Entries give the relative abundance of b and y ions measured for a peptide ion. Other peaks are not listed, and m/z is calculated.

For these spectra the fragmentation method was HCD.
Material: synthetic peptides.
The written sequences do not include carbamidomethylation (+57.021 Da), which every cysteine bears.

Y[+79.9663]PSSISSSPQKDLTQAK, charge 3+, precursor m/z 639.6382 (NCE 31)
147.113,12 y1
218.150,8 y2
341.090,44 b2
346.208,1 y3
402.235,2 y7^2
428.122,17 b3
447.256,7 y4
514.790,23 y9^2
515.154,4 b4
558.306,13 y10^2
560.340,7 y5
601.822,12 y11^2
645.338,61 y12^2
675.367,12 y6
701.880,42 y13^2
745.396,56 y14^2
788.912,100 y15^2
803.462,9 y7
837.439,17 y16^2
889.334,1 b8
1028.573,16 y9
1115.605,6 y10
1202.638,1 y11
1289.670,6 y12

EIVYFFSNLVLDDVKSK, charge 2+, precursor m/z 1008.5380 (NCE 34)
147.113,5 y1
234.145,19 y2
243.134,100 b2
342.202,59 b3
362.240,23 y3
461.308,22 y4
505.266,15 b4
576.335,23 y5
652.334,7 b5
682.875,1 y12^2
691.362,25 y6
756.409,3 y13^2
799.403,2 b6
804.446,42 y7
837.940,2 y14^2
903.515,33 y8
1016.599,14 y9
1130.642,15 y10
1212.630,1 b10
1217.674,39 y11
1364.742,41 y12
1511.810,26 y13
1674.874,12 y14
1773.942,2 y15

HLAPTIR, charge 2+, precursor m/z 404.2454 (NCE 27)
175.119,9 y1
243.655,1 y4^2
251.150,52 b2
322.187,6 b3
486.303,26 y4
520.288,2 b5
557.341,100 y5
670.425,49 y6

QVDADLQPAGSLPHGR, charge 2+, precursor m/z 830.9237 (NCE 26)
175.119,2 y1
228.134,2 b2
232.140,4 y2
343.161,4 b3
414.198,2 b4
446.243,1 y9^2
466.252,23 y4
529.225,8 b5
642.309,8 b6
659.847,4 y13^2
717.360,7 y14^2
723.390,8 y7
770.368,16 b7
794.427,2 y8
891.480,100 y9
1019.538,18 y10
1132.622,10 y11
1195.595,1 b12
1247.649,5 y12
1318.686,2 y13
1433.713,4 y14

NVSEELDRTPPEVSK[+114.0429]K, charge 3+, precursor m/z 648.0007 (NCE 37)
147.113,19 y1
214.119,74 b2
301.151,7 b3
389.251,96 y2
401.227,14 y6^2
449.753,25 y7^2
476.283,100 y3
575.351,33 y4
578.328,19 y9^2
635.841,12 y10^2
692.383,22 y11^2
704.394,14 y5
756.904,26 y12^2
787.347,15 b7
801.446,58 y6
821.426,12 y13^2
864.942,86 y14^2
898.499,70 y7
914.476,7 y15^2
943.448,13 b8
1044.496,8 b9
1270.675,6 y10

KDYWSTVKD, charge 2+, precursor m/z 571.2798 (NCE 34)
134.045,3 y1
244.129,28 b2
262.140,100 y2
361.208,12 y3
407.193,16 b3
462.256,9 y4
549.288,22 y5
593.272,9 b4
680.304,6 b5
735.367,12 y6
781.352,12 b6
880.420,16 b7
898.430,12 y7
1013.457,16 y8

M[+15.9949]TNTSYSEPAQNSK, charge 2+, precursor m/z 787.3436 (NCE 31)
234.145,6 y2
249.090,34 b2
348.188,13 y3
363.133,6 b3
464.181,15 b4
476.246,6 y4
644.336,100 y6
773.379,17 y7
860.411,53 y8
1023.474,37 y9
1110.506,47 y10
1211.554,22 y11
1325.597,16 y12

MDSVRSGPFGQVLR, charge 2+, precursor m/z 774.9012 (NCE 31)
175.119,18 y1
651.867,100 y12^2
960.526,12 y9
1374.683,6 b13

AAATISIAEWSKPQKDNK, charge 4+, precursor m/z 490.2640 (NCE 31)
143.081,44 b2
147.113,21 y1
214.119,9 b3
261.156,42 y2
315.166,8 b4
365.198,6 y6^2
376.183,9 y3
377.537,2 y9^3
428.250,7 b5
429.246,10 y7^2
444.230,18 y11^3
472.762,20 y8^2
504.278,7 y4
515.282,9 b6
548.630,2 y14^3
565.801,78 y9^2
628.366,3 b7
630.323,51 y10^2
632.336,3 y5
665.841,100 y11^2
722.383,28 y12^2
729.389,74 y6
765.899,86 y13^2
822.441,24 y14^2
857.484,11 y7
872.965,7 y15^2
944.516,20 y8
1130.595,7 y9
1259.638,2 y10
1330.675,3 y11